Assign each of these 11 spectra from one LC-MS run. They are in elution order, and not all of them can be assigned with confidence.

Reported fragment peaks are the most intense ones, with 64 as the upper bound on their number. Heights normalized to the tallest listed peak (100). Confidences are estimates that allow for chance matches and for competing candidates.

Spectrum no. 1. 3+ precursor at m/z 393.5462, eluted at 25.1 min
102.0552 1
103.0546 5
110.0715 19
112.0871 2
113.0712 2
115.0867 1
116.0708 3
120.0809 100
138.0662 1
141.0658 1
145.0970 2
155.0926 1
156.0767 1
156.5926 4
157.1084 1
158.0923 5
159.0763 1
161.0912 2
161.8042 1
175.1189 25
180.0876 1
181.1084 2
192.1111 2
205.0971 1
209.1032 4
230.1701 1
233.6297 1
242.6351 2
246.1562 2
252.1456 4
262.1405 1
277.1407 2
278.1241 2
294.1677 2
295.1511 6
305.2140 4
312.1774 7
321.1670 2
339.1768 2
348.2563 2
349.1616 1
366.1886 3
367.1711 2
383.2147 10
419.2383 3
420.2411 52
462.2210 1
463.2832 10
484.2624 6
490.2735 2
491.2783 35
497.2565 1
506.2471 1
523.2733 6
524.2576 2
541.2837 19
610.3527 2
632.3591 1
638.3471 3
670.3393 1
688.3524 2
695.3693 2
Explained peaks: Imm-H (110.0715), Imm-R-NH3 (112.0871), Imm-F (120.0809), GT-H2O internal (141.0658), y2^2 (156.5926), y1-H2O (157.1084), y1-NH3 (158.0923), GT internal (159.0763), y1 (175.1189), AH-CO internal (181.1084), y3^2 (192.1111), FG internal (205.0971), AH internal (209.1032), y4-H2O^2 (233.6297), y4^2 (242.6351), y5-H2O^2 (262.1405), y2-H2O (294.1677), y2-NH3 (295.1511), intact tag (305.2140), y2 (312.1774), y3-NH3 (366.1886), GTAH internal (367.1711), y3 (383.2147), b1 (420.2411), a2 (463.2832), y4 (484.2624), b2 (491.2783), y5-H2O (523.2733), y5-NH3 (524.2576), y5 (541.2837), a3 (610.3527), b3 (638.3471), y6-H2O (670.3393), y6 (688.3524), b4 (695.3693)
Possible identities:
* [+304.2071]-DAFGTAHR | very strong, 99%
Precursor neutral mass: 1177.617 Da

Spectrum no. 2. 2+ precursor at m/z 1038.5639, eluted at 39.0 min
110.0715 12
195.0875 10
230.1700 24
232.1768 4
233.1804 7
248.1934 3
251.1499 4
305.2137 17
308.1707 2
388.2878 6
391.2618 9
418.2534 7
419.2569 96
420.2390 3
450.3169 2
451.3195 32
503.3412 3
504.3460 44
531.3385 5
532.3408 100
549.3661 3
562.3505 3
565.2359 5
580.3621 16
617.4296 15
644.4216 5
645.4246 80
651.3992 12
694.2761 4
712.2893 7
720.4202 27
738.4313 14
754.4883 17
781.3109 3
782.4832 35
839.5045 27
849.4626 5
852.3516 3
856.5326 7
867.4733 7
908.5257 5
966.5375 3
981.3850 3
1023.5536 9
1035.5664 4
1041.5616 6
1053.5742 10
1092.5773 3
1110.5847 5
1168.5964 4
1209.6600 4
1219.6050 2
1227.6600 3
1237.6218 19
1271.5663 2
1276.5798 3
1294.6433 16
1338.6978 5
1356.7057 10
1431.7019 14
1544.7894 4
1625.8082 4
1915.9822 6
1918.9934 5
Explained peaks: Imm-H (110.0715), HG internal (195.0875), IH internal (251.1499), intact tag (305.2137), IHG internal (308.1707), a1 (391.2618), b1 (419.2569), y1 (451.3195), a2 (504.3460), b2 (532.3408), y2-H2O (562.3505), y2 (580.3621), a3 (617.4296), b3 (645.4246), y3 (651.3992), y4-H2O (720.4202), y4 (738.4313), a4 (754.4883), b4 (782.4832), b5 (839.5045), y5-H2O (849.4626), y5 (867.4733), b6 (908.5257), y6 (966.5375), b7 (1023.5536), y7-H2O (1035.5664), y7 (1053.5742), b8-H2O (1092.5773), b8 (1110.5847), y8 (1168.5964), b9 (1209.6600), y9-H2O (1219.6050), y9 (1237.6218), y10 (1294.6433), b10 (1338.6978), y11 (1431.7019), y12 (1544.7894), b13 (1625.8082)
Possible identities:
* [+304.2071]-NIIHGS[-18.0106]DSVESAEK[+304.2071] | strong, 85%
* something unlisted | very weak, 15%
Precursor neutral mass: 2075.113 Da

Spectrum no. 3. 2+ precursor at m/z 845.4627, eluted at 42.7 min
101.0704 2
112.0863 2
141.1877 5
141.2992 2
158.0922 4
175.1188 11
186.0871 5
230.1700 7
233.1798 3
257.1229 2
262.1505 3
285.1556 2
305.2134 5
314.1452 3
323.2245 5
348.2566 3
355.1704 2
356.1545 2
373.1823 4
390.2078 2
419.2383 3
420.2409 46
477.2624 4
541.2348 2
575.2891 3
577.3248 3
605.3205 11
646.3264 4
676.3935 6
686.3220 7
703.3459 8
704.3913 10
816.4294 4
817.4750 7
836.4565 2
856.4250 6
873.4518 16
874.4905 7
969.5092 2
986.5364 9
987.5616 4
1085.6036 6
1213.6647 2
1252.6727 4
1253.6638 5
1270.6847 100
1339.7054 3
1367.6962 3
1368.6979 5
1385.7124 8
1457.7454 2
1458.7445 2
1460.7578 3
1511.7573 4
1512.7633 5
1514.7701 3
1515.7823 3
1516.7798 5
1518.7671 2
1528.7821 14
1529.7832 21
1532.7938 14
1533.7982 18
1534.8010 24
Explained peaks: Imm-Q (101.0704), Imm-R-NH3 (112.0863), y1-NH3 (158.0922), y1 (175.1188), GQ internal (186.0871), QQ internal (257.1229), y2 (262.1505), GQV internal (285.1556), intact tag (305.2134), GQQ internal (314.1452), y3-NH3 (373.1823), y3 (390.2078), b1 (420.2409), b2 (477.2624), y5 (575.2891), a3 (577.3248), b3 (605.3205), y6 (646.3264), a4 (676.3935), y7-NH3 (686.3220), y7 (703.3459), b4 (704.3913), y8 (816.4294), b5 (817.4750), precursor-H2O^2 (836.4565), y9-NH3 (856.4250), y9 (873.4518), b6 (874.4905), y10-NH3 (969.5092), y10 (986.5364), y11 (1085.6036), y12 (1213.6647), y13-H2O (1252.6727), y13-NH3 (1253.6638), y13 (1270.6847)
Possible identities:
* [+304.2071]-N[+0.9840]GQVIGIGAGQQSR | very strong, 99%
Precursor neutral mass: 1688.911 Da

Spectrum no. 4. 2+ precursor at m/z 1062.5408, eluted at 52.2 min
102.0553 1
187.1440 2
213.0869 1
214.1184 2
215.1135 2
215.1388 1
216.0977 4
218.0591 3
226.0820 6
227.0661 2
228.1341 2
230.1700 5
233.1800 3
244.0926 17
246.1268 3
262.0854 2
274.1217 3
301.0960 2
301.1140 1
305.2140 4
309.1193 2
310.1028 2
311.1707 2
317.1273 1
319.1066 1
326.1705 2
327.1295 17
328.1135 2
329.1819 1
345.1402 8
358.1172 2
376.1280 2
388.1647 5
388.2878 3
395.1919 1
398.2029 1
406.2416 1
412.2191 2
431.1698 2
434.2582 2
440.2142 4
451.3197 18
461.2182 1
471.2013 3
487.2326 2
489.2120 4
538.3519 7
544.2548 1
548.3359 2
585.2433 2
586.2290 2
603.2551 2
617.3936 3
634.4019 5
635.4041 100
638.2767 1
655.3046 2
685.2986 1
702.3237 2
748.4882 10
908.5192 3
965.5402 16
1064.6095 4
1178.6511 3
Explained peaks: Imm-E (102.0553), TL-CO internal (187.1440), NV internal (214.1184), TL internal (215.1388), a2 (216.0977), GC[+57.0215] internal (218.0591), b2-H2O (226.0820), b2-NH3 (227.0661), LN internal (228.1341), b2 (244.0926), C[+57.0215]L-CO internal (246.1268), TC[+57.0215] internal (262.0854), C[+57.0215]L internal (274.1217), GTC[+57.0215]-H2O internal (301.0960), intact tag (305.2140), VGC[+57.0215] internal (317.1273), GTC[+57.0215] internal (319.1066), b3-H2O (327.1295), b3-NH3 (328.1135), TLGG internal (329.1819), b3 (345.1402), GGTC[+57.0215] internal (376.1280), C[+57.0215]LN internal (388.1647), NVGC[+57.0215] internal (431.1698), b4-H2O (440.2142), y1 (451.3197), C[+57.0215]LNV internal (487.2326), TC[+57.0215]LN internal (489.2120), y2 (538.3519), y3-H2O (617.3936), y3 (635.4041), b7-H2O (655.3046), y4 (748.4882), y5 (908.5192), y6 (965.5402), y7 (1064.6095), y8 (1178.6511)
Possible identities:
* NETLGGTC[+57.0215]LNVGC[+57.0215]IPSK[+304.2071] | very strong, 99%
Precursor neutral mass: 2123.067 Da

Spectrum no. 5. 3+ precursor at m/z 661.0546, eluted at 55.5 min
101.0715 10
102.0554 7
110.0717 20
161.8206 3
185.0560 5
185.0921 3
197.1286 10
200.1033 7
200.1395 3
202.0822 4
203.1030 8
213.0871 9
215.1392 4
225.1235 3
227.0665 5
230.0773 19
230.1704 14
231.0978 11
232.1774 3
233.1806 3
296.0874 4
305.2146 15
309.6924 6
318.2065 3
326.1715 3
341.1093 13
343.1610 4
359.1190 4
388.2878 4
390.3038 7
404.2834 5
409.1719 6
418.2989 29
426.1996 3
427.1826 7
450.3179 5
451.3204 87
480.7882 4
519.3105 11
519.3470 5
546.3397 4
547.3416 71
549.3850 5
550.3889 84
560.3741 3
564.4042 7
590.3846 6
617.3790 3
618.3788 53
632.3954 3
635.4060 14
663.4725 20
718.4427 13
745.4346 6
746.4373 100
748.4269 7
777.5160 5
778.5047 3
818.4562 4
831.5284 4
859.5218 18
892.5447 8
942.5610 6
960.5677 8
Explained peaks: Imm-Q (101.0715), Imm-E (102.0554), LT-H2O internal (197.1286), AQ internal (200.1033), N[+0.9840]N-CO internal (202.0822), TE-CO internal (203.1030), TE-H2O internal (213.0871), LT internal (215.1392), N[+0.9840]N internal (230.0773), TE internal (231.0978), intact tag (305.2146), EN[+0.9840]N-H2O internal (341.1093), N[+0.9840]NI internal (343.1610), EN[+0.9840]N internal (359.1190), a1 (390.3038), b1 (418.2989), y1 (451.3204), a2 (519.3470), b2 (547.3416), y2 (550.3889), a3 (590.3846), b3 (618.3788), y3 (663.4725), a4 (718.4427), b4 (746.4373), y4 (777.5160), a5 (831.5284), b5 (859.5218), y5 (892.5447), b6-H2O (942.5610), b6 (960.5677)
Possible identities:
* [+304.2071]-LEAQLTEN[+0.9840]NIVK[+304.2071] | moderate, 65%
* [+304.2071]-LEAQLTENN[+0.9840]IVK[+304.2071] | very weak, 35%
The site of the modification is ambiguous.
Precursor neutral mass: 1980.142 Da

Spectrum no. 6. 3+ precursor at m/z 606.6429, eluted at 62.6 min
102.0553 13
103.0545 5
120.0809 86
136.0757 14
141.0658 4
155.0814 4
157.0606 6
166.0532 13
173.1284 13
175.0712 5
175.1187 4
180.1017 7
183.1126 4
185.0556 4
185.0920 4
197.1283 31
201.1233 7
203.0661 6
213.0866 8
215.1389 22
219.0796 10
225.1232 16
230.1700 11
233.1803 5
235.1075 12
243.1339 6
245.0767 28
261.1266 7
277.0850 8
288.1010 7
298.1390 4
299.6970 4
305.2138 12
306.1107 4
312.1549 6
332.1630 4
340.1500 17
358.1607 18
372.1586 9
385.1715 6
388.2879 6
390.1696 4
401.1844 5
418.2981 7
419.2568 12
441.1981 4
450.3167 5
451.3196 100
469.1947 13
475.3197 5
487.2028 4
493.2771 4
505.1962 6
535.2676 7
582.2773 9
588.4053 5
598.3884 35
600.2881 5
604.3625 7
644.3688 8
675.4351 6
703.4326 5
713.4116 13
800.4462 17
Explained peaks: a1 (102.0553), Imm-F (120.0809), SL-CO internal (173.1284), SD-CO internal (175.0712), SL-H2O internal (183.1126), SD-H2O internal (185.0556), SL internal (201.1233), SD internal (203.0661), a2 (215.1389), M[+15.9949]A internal (219.0796), b2-H2O (225.1232), b2 (243.1339), DE internal (245.0767), LM[+15.9949] internal (261.1266), M[+15.9949]AS-H2O internal (288.1010), y2^2 (299.6970), intact tag (305.2138), M[+15.9949]AS internal (306.1107), LM[+15.9949]A internal (332.1630), b3-H2O (340.1500), b3 (358.1607), ELM[+15.9949]-H2O internal (372.1586), ELM[+15.9949] internal (390.1696), y1 (451.3196), b4-H2O (469.1947), b4 (487.2028), DELM[+15.9949] internal (505.1962), b5-H2O (582.2773), y2 (598.3884), b5 (600.2881), y3 (713.4116), y4 (800.4462)
Possible identities:
* ELDELM[+15.9949]ASLSDFK[+304.2071] | very strong, 99%
Precursor neutral mass: 1816.907 Da

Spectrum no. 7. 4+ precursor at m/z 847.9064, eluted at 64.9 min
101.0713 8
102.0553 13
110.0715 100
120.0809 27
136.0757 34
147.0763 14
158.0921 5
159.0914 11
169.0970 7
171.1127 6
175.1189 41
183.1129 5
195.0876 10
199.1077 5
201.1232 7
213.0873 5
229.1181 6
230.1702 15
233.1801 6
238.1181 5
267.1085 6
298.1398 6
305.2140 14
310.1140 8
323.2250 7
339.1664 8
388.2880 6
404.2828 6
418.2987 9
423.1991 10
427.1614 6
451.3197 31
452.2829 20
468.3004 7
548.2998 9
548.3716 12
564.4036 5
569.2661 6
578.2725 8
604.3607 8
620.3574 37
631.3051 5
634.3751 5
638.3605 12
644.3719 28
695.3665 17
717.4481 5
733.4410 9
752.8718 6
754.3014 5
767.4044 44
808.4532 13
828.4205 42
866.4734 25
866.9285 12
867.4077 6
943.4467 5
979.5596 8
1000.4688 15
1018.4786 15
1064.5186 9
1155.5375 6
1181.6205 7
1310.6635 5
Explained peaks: nothing assigned
Possible identities: no confident match
Precursor neutral mass: 3387.596 Da

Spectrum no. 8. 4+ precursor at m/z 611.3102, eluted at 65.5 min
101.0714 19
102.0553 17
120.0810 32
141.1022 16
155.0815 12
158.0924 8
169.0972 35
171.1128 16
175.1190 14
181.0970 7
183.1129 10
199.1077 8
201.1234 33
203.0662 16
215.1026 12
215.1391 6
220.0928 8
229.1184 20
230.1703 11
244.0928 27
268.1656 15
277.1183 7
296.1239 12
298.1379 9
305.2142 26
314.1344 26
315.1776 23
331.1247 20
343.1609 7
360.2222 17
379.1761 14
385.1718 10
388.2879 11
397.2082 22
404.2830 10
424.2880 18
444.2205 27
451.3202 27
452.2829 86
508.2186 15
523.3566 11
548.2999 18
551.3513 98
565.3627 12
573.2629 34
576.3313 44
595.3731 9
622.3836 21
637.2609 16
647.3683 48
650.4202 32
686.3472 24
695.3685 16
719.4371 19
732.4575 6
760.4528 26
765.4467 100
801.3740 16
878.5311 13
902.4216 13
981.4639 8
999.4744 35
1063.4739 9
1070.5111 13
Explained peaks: Imm-Q (101.0714), Imm-E (102.0553), Imm-F (120.0810), y1-NH3 (158.0924), y1 (175.1190), VAP internal (268.1656), PTD-H2O internal (296.1239), intact tag (305.2142), PTD internal (314.1344), y3-CH4SO (315.1776), SDQ internal (331.1247), DQV internal (343.1609), y3 (379.1761), APTD internal (385.1718), a1 (424.2880), y4-CH4SO (444.2205), b1 (452.2829), y4 (508.2186), a2 (523.3566), b2 (551.3513), y5-CH4SO (573.2629), y5 (637.2609), b3 (650.4202), y6-CH4SO (686.3472), b4 (765.4467), y7-CH4SO (801.3740), b5 (878.5311), y8-CH4SO (902.4216), y9-CH4SO (999.4744), y9 (1063.4739), y10-CH4SO (1070.5111)
Possible identities:
* [+304.2071]-FVVDLSDQVAPTDIEEGM[+15.9949]R as its M+1 isotope | very strong, 99%
Precursor neutral mass: 2441.212 Da (M+1 peak)

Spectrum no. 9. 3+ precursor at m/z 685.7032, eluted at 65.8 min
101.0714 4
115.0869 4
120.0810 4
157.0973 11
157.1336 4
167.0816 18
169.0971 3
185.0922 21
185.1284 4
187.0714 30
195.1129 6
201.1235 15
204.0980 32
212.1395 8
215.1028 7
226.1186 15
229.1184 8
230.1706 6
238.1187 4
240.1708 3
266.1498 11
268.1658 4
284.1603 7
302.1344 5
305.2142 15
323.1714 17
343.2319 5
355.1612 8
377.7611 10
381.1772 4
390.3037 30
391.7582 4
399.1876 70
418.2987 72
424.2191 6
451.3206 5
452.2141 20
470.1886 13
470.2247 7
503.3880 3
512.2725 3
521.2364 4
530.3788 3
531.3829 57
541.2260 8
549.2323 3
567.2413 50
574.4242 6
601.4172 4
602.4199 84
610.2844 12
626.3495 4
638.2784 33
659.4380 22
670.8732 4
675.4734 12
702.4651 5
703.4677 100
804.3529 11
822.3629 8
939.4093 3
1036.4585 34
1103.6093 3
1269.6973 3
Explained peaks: Imm-Q (101.0714), PS-CO internal (157.0973), LA-CO internal (157.1336), PS-H2O internal (167.0816), AP internal (169.0971), PS internal (185.0922), LA internal (185.1284), y2-NH3 (187.0714), PP internal (195.1129), DI-CO internal (201.1235), y2 (204.0980), VD internal (215.1028), PQ internal (226.1186), DI internal (229.1184), PSV-H2O internal (266.1498), PSV internal (284.1603), SVD internal (302.1344), intact tag (305.2142), PPQ internal (323.1714), PQE internal (355.1612), a1 (390.3037), PSVD internal (399.1876), b1 (418.2987), TPPQ internal (424.2191), PPQE internal (452.2141), PQED internal (470.1886), a2 (503.3880), PSVDI internal (512.2725), b2 (531.3829), PQEDA internal (541.2260), PPQED internal (567.2413), a3 (574.4242), b3 (602.4199), PPQEDA internal (638.2784), a4 (675.4734), b4 (703.4677), b9 (1269.6973)
Possible identities:
* [+304.2071]-ILATPPQEDAPSVDIAN | moderate, 75%
* something unlisted | very weak, 25%
Precursor neutral mass: 2054.088 Da

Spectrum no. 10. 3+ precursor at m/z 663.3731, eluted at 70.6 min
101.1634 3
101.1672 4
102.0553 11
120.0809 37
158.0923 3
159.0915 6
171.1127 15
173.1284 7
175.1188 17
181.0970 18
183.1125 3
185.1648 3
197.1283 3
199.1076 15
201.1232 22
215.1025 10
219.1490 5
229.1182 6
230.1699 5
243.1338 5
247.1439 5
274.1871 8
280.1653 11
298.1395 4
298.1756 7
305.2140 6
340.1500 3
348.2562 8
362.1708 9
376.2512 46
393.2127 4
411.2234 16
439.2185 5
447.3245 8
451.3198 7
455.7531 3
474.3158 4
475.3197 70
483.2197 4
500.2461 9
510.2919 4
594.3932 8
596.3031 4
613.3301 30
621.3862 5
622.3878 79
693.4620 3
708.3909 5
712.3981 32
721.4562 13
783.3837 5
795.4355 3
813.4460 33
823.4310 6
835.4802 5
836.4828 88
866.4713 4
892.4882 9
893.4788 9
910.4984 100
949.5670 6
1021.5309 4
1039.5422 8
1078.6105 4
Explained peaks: Imm-E (102.0553), Imm-F (120.0809), y1-NH3 (158.0923), PT-CO internal (171.1127), TV-CO internal (173.1284), y1 (175.1188), PT-H2O internal (181.0970), TV-H2O internal (183.1125), PT internal (199.1076), TV internal (201.1232), VD internal (215.1025), VF-CO internal (219.1490), DL internal (229.1182), LE internal (243.1338), VF internal (247.1439), y2 (274.1871), PTV-H2O internal (280.1653), PTV internal (298.1756), intact tag (305.2140), ID[-18.0106]E internal (340.1500), a1 (348.2562), FVD internal (362.1708), b1 (376.2512), TVID[-18.0106] internal (411.2234), VID[-18.0106]E internal (439.2185), a2 (447.3245), y8^2 (455.7531), b2 (475.3197), y4-NH3 (483.2197), y4 (500.2461), a3 (594.3932), y5-NH3 (596.3031), y5 (613.3301), b3 (622.3878), a4 (693.4620), y6 (712.3981), b4 (721.4562), y7-H2O (795.4355), y7 (813.4460), b5 (836.4828), y8-H2O (892.4882), y8-NH3 (893.4788), y8 (910.4984), b6 (949.5670), y9-H2O (1021.5309), y9 (1039.5422), b7 (1078.6105)
Possible identities:
* [+304.2071]-AVFVDLEPTVID[-18.0106]EVR | moderate, 80%
* [+304.2071]-AVFVDLEPTVIDE[-18.0106]VR | very weak, 10%
The site of the modification is ambiguous.
Precursor neutral mass: 1987.097 Da

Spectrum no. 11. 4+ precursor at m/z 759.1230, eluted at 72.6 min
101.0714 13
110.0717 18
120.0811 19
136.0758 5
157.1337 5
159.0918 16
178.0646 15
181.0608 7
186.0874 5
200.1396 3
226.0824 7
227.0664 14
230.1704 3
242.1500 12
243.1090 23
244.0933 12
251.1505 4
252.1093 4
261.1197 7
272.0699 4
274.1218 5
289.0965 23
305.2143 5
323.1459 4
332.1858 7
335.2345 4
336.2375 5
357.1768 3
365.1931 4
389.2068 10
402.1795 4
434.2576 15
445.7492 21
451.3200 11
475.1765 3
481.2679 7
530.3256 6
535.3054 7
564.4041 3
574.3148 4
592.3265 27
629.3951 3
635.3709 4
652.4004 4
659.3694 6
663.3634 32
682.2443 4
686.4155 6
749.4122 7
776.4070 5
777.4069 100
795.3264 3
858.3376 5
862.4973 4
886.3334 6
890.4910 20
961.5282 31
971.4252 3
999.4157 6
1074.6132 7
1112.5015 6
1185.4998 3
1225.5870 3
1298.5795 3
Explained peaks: Imm-Q (101.0714), Imm-H (110.0717), Imm-F (120.0811), Imm-W (159.0918), AN internal (186.0874), LQ internal (242.1500), y2-H2O (243.1090), y2-NH3 (244.0933), HL internal (251.1505), NH internal (252.1093), y2 (261.1197), IC[+57.0215] internal (274.1218), C[+57.0215]Q internal (289.0965), intact tag (305.2143), ANH internal (323.1459), y3-NH3 (357.1768), NHL internal (365.1931), IC[+57.0215]Q internal (402.1795), b1 (434.2576), C[+57.0215]QW internal (475.1765), b2 (535.3054), b3-H2O (574.3148), b3 (592.3265), a4 (635.3709), b4 (663.3634), a5 (749.4122), b5 (777.4069), a6 (862.4973), b6 (890.4910), b7 (961.5282), y16-H2O^2 (971.4252), b8 (1074.6132)
Possible identities:
* [+304.2071]-ETGANLAIC[+57.0215]QWGFDDEANHLLLQN | strong, 90%
Precursor neutral mass: 3032.463 Da

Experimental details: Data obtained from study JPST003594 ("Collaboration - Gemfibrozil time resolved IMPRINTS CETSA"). The specimen is from Homo sapiens. The sample: strain: PC3; fraction: 7. The enzyme used for digestion was trypsin. The instrument in this experiment was Q Exactive; ions were fragmented by HCD.